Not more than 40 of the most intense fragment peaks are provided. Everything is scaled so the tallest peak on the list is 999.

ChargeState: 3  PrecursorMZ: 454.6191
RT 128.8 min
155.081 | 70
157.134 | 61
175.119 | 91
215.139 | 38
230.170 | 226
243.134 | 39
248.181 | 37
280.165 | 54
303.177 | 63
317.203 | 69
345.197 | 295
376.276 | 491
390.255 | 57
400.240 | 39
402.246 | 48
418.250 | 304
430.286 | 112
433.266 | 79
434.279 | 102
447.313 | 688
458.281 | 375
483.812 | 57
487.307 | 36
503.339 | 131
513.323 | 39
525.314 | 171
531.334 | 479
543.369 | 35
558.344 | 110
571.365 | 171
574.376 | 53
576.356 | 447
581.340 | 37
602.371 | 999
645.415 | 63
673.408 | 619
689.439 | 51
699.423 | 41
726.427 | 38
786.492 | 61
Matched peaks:
y1	376.276
y2	447.313
y3	576.356
y4	689.439
b1	317.203
b2	418.250
b3	531.334
b4	602.371
b5	673.408
b6	786.492
y2-NH3	430.286
y3-H2O	558.344
y3-NH3^2	280.165
b2-H2O	400.240
b3-H2O	513.323
a2	390.255
a3	503.339
a4	574.376
a5	645.415
TI internal	215.139
LE internal	243.134
cleaved tag	230.170
Plausible peptides:
#1 (+229.16)-STIAALEAK(+229.16) [99%]
Mods: a TMT 6/10/11-plex tag on the N-terminus and a TMT 6/10/11-plex tag on K9 | Monoisotopic mass: 1360.8332 Da | Mass error: +1.7 ppm | Explained intensity: 74% | Protein: Myosin-11 (MYH11, P35749) | Species: Homo sapiens | Order not shown by the fragments: none

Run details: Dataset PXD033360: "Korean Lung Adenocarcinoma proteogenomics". The sample was prepared from Homo sapiens. The sample: material: lung tissue; clinical group: never-smoker lung adenocarcinoma without EGFR or ALK alteration; extract: tryptic peptides, high-pH reversed-phase fraction, global proteome; fraction: 3. Digestion was done with trypsin. Mass spectrometer: Q Exactive. Fragmentation method: HCD.